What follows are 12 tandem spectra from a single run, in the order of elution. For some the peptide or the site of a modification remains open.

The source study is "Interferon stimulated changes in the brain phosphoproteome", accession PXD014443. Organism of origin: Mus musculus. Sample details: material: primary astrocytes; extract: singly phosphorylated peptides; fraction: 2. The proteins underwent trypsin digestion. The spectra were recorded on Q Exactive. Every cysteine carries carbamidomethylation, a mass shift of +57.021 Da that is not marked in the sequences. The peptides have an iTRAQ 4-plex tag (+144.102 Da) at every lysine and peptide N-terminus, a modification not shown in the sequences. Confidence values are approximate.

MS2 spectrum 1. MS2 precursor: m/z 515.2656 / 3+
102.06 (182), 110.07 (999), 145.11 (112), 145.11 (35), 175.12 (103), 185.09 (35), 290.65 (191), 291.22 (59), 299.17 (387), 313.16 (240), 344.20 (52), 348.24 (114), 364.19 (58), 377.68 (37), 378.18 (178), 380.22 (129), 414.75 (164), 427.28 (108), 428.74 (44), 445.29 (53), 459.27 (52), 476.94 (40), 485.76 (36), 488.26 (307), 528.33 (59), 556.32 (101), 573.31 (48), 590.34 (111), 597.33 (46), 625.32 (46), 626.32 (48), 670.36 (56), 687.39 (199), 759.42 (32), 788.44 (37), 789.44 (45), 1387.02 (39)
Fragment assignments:
* 291.22 = y(1) +K
* 348.24 = y(2) +G
* 590.34 = y(4) +NQ
* 687.39 = y(5) +P
* 344.20 = y(5)^2
* 459.27 = y(3)-17
* 573.31 = y(4)-17
* 670.36 = y(5)-17
* 759.42 = b(5)-98
* 380.22 = b(5)-98^2
* 428.74 = b(6)-98^2
* 485.76 = b(7)-98^2
* 102.06 = immonium E
* 145.11 = intact tag
Candidates, best first: {"KSEGS(ph)PNQGK": "strong", "KS(ph)EGSPNQGK": "very weak"}
Monoisotopic mass: 1542.7769 Da

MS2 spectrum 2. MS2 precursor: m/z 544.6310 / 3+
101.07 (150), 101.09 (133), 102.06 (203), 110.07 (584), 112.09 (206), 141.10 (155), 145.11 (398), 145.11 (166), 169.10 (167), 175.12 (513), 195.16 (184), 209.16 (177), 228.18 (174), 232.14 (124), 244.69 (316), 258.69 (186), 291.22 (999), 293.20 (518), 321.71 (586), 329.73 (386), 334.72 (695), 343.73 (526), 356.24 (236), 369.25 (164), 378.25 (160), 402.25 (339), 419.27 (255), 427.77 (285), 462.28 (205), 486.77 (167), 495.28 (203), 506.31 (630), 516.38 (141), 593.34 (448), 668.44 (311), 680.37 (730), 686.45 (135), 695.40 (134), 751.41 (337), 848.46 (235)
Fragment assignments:
* 291.22 = y(1) +K
* 419.27 = y(2) +Q
* 506.31 = y(3) +S
* 593.34 = y(4) +S
* 680.37 = y(5) +S
* 751.41 = y(6) +A
* 848.46 = y(7) +P
* 209.16 = b(1)^2 +K
* 516.38 = b(2) +V
* 258.69 = b(2)^2
* 402.25 = y(2)-17
* 293.20 = b(3)-98^2
* 686.45 = b(4)-98
* 343.73 = b(4)-98^2
* 427.77 = b(6)-98^2
* 141.10 = int PA-28
* 169.10 = int PA
* 101.07 = immonium Q
* 145.11 = intact tag
Candidates, best first: {"KVS(ph)TPASSSQK": "strong", "KVST(ph)PASSSQK": "very weak"}
Monoisotopic mass: 1630.8657 Da

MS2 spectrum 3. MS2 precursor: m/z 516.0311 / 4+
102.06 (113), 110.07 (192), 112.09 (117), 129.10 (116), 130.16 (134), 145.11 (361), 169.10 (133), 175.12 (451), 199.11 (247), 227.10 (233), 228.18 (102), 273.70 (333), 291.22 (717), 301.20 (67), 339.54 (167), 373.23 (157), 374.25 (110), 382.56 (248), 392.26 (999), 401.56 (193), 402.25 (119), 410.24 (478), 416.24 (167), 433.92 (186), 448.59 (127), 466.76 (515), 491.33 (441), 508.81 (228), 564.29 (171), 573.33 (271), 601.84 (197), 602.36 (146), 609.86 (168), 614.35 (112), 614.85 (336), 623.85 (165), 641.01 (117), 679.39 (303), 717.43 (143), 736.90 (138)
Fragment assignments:
* 291.22 = y(1) +K
* 392.26 = y(2) +T
* 491.33 = y(3) +V
* 717.43 = y(5) +PE
* 374.25 = y(2)-18
* 602.36 = y(4)-18
* 508.81 = b(5)-98^2
* 573.33 = b(6)-98^2
* 623.85 = b(7)-98^2
* 736.90 = b(9)-98^2
* 102.06 = immonium E
* 145.11 = intact tag
Candidates, best first: {"KES(ph)KEETPEVTK": "strong"}
Monoisotopic mass: 2060.0890 Da

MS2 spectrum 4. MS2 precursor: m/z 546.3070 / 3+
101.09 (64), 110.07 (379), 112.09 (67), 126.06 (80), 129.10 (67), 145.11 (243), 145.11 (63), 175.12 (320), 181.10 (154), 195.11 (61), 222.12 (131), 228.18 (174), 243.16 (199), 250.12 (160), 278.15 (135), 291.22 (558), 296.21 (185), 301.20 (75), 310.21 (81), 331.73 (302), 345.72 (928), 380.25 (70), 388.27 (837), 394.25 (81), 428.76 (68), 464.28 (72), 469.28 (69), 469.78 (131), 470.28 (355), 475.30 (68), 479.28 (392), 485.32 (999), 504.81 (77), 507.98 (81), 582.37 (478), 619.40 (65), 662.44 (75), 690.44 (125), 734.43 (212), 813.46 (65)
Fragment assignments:
* 291.22 = y(1) +K
* 388.27 = y(2) +P
* 485.32 = y(3) +P
* 243.16 = y(3)^2
* 582.37 = y(4) +P
* 619.40 = b(3) +TTK
* 310.21 = b(3)^2
* 690.44 = b(4) +A
* 345.72 = b(4)^2
* 394.25 = b(5)^2 +P
* 301.20 = b(3)-18^2
* 428.76 = b(6)-98^2
* 479.28 = b(7)-98^2
* 662.44 = a(4)
* 195.11 = int PP
* 145.11 = intact tag
Candidates, best first: {"TTKAPS(ph)TPPPK": "moderate", "TTKAPST(ph)PPPK": "very weak"}

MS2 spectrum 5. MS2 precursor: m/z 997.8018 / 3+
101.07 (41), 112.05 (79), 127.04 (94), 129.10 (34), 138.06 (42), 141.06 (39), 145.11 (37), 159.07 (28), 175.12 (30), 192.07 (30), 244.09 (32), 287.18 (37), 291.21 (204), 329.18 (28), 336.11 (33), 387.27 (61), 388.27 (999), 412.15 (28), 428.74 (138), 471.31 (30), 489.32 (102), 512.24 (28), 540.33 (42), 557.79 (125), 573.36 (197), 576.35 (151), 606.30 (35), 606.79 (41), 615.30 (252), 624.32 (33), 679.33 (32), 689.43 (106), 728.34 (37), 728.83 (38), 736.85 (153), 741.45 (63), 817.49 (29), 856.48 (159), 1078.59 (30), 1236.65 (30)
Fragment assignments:
* 291.21 = y(1) +K
* 388.27 = y(2) +P
* 489.32 = y(3) +T
* 576.35 = y(4) +S
* 689.43 = y(5) +L
* 817.49 = y(6) +Q
* 1078.59 = y(9) +SSS
* 1236.65 = y(11) +GT
* 471.31 = y(3)-18
* 573.36 = b(3)-98
* 287.18 = b(3)-98^2
* 741.45 = b(5)-98
* 856.48 = b(6)-98
* 428.74 = b(6)-98^2
* 512.24 = b(7)-18^2
* 557.79 = b(9)-98^2
* 615.30 = b(10)-98^2
* 679.33 = b(11)-98^2
* 736.85 = b(12)-98^2
* 244.09 = int DQ
* 329.18 = int SQL
* 101.07 = immonium Q
* 145.11 = intact tag
Candidates, best first: {"SKS(ph)PADSGNDQDANGTSSSQLSTPK": "moderate", "S(ph)KSPADSGNDQDANGTSSSQLSTPK": "very weak"}

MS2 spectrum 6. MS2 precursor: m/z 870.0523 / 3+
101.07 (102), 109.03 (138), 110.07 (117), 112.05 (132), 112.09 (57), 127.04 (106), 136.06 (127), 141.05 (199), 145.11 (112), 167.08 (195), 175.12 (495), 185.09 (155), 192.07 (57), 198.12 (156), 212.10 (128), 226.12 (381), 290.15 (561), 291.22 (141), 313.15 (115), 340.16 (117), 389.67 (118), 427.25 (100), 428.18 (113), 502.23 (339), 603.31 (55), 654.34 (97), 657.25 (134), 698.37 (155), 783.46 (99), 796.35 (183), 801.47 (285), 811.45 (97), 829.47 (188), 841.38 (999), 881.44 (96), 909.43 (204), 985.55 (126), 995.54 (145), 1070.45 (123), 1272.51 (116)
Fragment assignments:
* 175.12 = y(1) +R
* 290.15 = y(2) +D
* 502.23 = y(4) +PD
* 841.38 = y(7) +PNQ
* 1070.45 = y(10) +GGD
* 1272.51 = y(12) +SD
* 427.25 = b(3)-98
* 796.35 = b(6)-18
* 829.47 = b(7)-98
* 909.43 = b(7)-18
* 167.08 = int PS-18
* 185.09 = int PS
* 198.12 = int PQ-28
* 212.10 = int PN
* 226.12 = int PQ
* 313.15 = int SPQ
* 340.16 = int PNQ
* 428.18 = int PQSD
* 101.07 = immonium Q
* 112.09 = immonium R-17
* 145.11 = intact tag
Candidates, best first: {"RGS(ph)TTSIPSPQSDGGDPNQPDDR": "weak", "RGST(ph)TSIPSPQSDGGDPNQPDDR": "very weak", "RGSTT(ph)SIPSPQSDGGDPNQPDDR": "very weak"}

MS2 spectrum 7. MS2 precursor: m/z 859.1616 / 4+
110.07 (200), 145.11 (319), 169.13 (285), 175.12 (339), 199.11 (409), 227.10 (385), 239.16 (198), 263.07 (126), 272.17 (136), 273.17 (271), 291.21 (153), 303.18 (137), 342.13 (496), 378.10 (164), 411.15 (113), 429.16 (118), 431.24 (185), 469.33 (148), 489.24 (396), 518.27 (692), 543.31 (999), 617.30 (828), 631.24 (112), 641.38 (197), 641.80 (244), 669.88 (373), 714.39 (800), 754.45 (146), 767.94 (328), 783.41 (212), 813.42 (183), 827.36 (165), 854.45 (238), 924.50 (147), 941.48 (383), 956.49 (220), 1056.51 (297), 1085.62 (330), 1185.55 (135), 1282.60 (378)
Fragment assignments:
* 175.12 = y(1) +R
* 303.18 = y(2) +Q
* 431.24 = y(3) +Q
* 518.27 = y(4) +S
* 714.39 = y(6) +PV
* 273.17 = b(1) +Q
* 489.24 = b(3) +SE
* 617.30 = b(4) +Q
* 813.42 = b(6) +PV
* 1085.62 = b(7) +K
* 543.31 = b(7)^2
* 641.38 = b(9)^2 +PV
* 669.88 = b(10)^2 +G
* 767.94 = b(12)^2 +PV
* 956.49 = b(15)^2 +M(ox)DD
* 783.41 = y(7)-98
* 854.45 = y(8)-98
* 941.48 = y(9)-98
* 1056.51 = y(10)-98
* 1185.55 = y(11)-98
* 1282.60 = y(12)-98
* 641.80 = y(12)-98^2
* 199.11 = int PE-28
* 227.10 = int PE
* 263.07 = int M(ox)D
* 342.13 = int PED
* 378.10 = int M(ox)DD
* 429.16 = int PEDS
* 469.33 = int PVK
* 145.11 = intact tag
Candidates, best first: {"QSEQPVKPVGPVM(ox)DDAAPEDSAS(ph)PVSQQR": "very strong"}
Monoisotopic mass: 3432.6112 Da

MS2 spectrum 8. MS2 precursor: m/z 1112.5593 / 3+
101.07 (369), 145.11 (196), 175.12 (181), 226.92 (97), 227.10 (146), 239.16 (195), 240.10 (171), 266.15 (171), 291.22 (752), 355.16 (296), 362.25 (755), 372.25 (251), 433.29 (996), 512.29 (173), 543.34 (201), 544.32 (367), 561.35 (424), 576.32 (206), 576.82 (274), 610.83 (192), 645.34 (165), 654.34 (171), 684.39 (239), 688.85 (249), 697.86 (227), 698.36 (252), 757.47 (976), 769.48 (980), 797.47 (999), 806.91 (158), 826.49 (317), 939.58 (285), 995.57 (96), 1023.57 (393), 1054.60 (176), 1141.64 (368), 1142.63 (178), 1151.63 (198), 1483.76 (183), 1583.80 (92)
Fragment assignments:
* 291.22 = y(1) +K
* 362.25 = y(2) +A
* 433.29 = y(3) +A
* 561.35 = y(4) +Q
* 757.47 = y(6) +PV
* 372.25 = b(2) +AR
* 684.39 = b(5) +PSQ
* 797.47 = b(6) +L
* 1023.57 = b(8) +PE
* 512.29 = b(8)^2
* 1151.63 = b(9) +Q
* 576.32 = b(9)^2
* 1483.76 = b(13)
* 543.34 = y(4)-18
* 544.32 = y(4)-17
* 826.49 = y(7)-98
* 939.58 = y(8)-98
* 1054.60 = y(9)-98
* 1141.64 = y(10)-98
* 610.83 = b(10)-18^2
* 654.34 = b(11)-18^2
* 697.86 = b(12)-18^2
* 769.48 = a(6)
* 995.57 = a(8)
* 227.10 = int PE
* 355.16 = int PEQ
* 101.07 = immonium Q
* 145.11 = intact tag
* 576.82 = b(9)^2 13C
* 698.36 = b(12)-18^2 13C
Candidates, best first: {"ARPSQLPEQSSSAQQNGSVSDIS(ph)PVQAAK": "very strong"}
Monoisotopic mass: 3334.6398 Da

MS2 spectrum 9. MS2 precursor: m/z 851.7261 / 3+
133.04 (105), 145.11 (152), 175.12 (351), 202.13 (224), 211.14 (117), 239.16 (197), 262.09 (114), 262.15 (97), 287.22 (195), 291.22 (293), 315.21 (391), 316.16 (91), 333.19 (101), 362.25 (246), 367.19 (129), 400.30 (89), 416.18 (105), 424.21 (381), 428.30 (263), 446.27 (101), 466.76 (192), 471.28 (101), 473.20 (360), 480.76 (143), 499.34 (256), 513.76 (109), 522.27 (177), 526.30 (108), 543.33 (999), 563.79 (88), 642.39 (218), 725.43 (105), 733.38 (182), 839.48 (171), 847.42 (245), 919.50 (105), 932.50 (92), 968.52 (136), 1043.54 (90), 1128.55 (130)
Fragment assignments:
* 175.12 = y(1) +R
* 262.15 = y(2) +S
* 333.19 = y(3) +A
* 446.27 = y(4) +L
* 543.33 = y(5) +P
* 642.39 = y(6) +V
* 416.18 = b(5)^2
* 473.20 = b(6)^2 +N
* 316.16 = y(3)-17
* 526.30 = y(5)-17
* 725.43 = y(7)-64
* 839.48 = y(8)-64
* 968.52 = y(9)-64
* 1128.55 = y(10)-64
* 471.28 = b(3)-98
* 733.38 = b(5)-98
* 367.19 = b(5)-98^2
* 847.42 = b(6)-98
* 424.21 = b(6)-98^2
* 480.76 = b(7)-98^2
* 211.14 = int PL
* 262.09 = int TC
* 133.04 = immonium C(cam)
* 145.11 = intact tag
Candidates, best first: {"TRS(ph)FDNLTTTCENM(ox)VPLASR": "weak", "T(ph)RSFDNLTTTCENM(ox)VPLASR": "weak"}

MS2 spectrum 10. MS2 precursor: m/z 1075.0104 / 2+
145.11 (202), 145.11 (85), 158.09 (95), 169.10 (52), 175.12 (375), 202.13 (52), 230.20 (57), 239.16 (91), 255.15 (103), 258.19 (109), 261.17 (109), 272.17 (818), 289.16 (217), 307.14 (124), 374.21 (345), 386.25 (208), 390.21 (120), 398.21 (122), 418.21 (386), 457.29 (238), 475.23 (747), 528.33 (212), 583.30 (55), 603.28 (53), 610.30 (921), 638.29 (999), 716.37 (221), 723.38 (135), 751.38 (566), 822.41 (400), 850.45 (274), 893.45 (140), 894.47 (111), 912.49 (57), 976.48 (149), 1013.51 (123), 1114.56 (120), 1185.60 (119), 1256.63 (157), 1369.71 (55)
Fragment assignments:
* 175.12 = y(1) +R
* 272.17 = y(2) +P
* 912.49 = y(9)
* 202.13 = b(1) +G
* 289.16 = b(2) +S
* 418.21 = b(3) +E
* 475.23 = b(4) +G
* 638.29 = b(5) +Y
* 751.38 = b(6) +L
* 822.41 = b(7) +A
* 893.45 = b(8) +A
* 158.09 = y(1)-17
* 255.15 = y(2)-17
* 894.47 = y(9)-18
* 976.48 = b(9)-98
* 261.17 = a(2)
* 390.21 = a(3)
* 610.30 = a(5)
* 723.38 = a(6)
* 169.10 = int PA
* 145.11 = intact tag
Candidates, best first: {"GSEGYLAAT(ph)YPAVGQTSPR": "weak", "GSEGYLAATYPAVGQTS(ph)PR": "weak"}

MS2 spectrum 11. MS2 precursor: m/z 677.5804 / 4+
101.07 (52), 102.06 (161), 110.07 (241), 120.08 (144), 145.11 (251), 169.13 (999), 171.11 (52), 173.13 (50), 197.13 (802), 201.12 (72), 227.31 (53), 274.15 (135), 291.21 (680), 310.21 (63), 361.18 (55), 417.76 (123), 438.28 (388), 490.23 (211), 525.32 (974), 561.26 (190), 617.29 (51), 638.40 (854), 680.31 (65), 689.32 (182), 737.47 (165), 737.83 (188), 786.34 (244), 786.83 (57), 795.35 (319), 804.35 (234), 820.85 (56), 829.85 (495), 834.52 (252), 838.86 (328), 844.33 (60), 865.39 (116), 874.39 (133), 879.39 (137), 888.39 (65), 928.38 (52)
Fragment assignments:
* 291.21 = y(1) +K
* 438.28 = y(2) +F
* 525.32 = y(3) +S
* 638.40 = y(4) +I
* 737.47 = y(5) +V
* 834.52 = y(6) +P
* 417.76 = y(6)^2
* 274.15 = b(1) +E
* 361.18 = b(2) +S
* 490.23 = b(3) +E
* 561.26 = b(4) +A
* 689.32 = b(5) +Q
* 804.35 = b(6) +D
* 617.29 = b(10)^2
* 844.33 = b(14)^2
* 786.34 = b(6)-18
* 680.31 = b(12)-98^2
* 737.83 = b(13)-98^2
* 795.35 = b(14)-98^2
* 838.86 = b(15)-98^2
* 888.39 = b(16)-98^2
* 928.38 = b(16)-18^2
* 169.13 = int VP-28
* 173.13 = int IS-28
* 197.13 = int VP
* 201.12 = int IS
* 310.21 = int PVI
* 101.07 = immonium Q
* 102.06 = immonium E
* 120.08 = immonium F
* 145.11 = intact tag
Candidates, best first: {"ESEAQDSVSRGS(ph)DDSVPVISFK": "weak", "ESEAQDS(ph)VSRGSDDSVPVISFK": "very weak", "ESEAQDSVS(ph)RGSDDSVPVISFK": "very weak"}

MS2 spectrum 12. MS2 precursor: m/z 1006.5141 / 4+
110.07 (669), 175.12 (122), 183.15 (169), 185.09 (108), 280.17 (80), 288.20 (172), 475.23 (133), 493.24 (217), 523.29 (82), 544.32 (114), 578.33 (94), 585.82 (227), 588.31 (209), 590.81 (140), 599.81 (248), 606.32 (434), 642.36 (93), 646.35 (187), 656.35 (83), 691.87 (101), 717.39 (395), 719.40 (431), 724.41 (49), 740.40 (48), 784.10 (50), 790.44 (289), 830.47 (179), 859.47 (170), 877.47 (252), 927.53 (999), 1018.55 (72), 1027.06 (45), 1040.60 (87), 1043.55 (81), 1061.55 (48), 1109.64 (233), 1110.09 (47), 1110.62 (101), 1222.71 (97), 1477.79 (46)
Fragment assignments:
* 175.12 = y(1) +R
* 288.20 = y(2) +L
* 646.35 = y(5) +TQE
* 717.39 = y(6) +A
* 830.47 = y(7) +I
* 927.53 = y(8) +P
* 1040.60 = y(9) +L
* 493.24 = b(4)
* 606.32 = b(5) +L
* 719.40 = b(6) +L
* 790.44 = b(7) +A
* 877.47 = b(8) +S
* 1061.55 = b(10) +PS
* 599.81 = b(11)^2 +H
* 656.35 = b(12)^2 +I
* 691.87 = b(13)^2 +A
* 1027.06 = b(18)^2
* 1109.64 = y(10)-98
* 1222.71 = y(11)-98
* 475.23 = b(4)-18
* 588.31 = b(5)-18
* 859.47 = b(8)-18
* 1043.55 = b(10)-18
* 590.81 = b(11)-18^2
* 1018.55 = b(18)-17^2
* 1110.09 = b(20)-98^2
* 578.33 = a(5)
* 185.09 = int SP
* 544.32 = int AAKE
* 110.07 = immonium H
Candidates, best first: {"SSSSLLASPSHIAAKEPTPS(ph)IASDIS(ph)LPIATQELR": "weak", "SSSSLLASPSHIAAKEPTPSIAS(ph)DIS(ph)LPIATQELR": "very weak", "SSSSLLASPSHIAAKEPT(ph)PSIASDIS(ph)LPIATQELR": "very weak"}